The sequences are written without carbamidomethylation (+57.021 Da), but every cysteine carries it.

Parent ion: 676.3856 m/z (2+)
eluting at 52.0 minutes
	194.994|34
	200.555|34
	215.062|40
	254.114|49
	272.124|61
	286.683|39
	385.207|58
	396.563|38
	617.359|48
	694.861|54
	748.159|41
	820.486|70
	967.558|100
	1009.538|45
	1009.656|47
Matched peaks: 820.49 y7, 967.56 y8 +F, 272.12 b3 +[Acetyl]-ASA, 385.21 b4 +I, 254.11 b3-H2O
First choice: [Acetyl]-ASAIFFLDLKGK
Match probability: 0.90
Molecular formula: C65H102N14O17
Precursor mass error: +1.4 ppm
From protein: AP-1 complex subunit mu-1-like protein (CTHT_0050630, G0SD31)
Taxon: Chaetomium thermophilum
Neutral mass: 1350.757 Da

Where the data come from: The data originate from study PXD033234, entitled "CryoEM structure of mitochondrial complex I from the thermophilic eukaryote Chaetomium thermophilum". Sample source (organism): Thermochaetoides thermophila. Sample conditions: material: purified mitochondrial complex I. For digestion, trypsin was used. The measurements used Orbitrap Fusion Lumos as the mass spectrometer and HCD for fragmentation.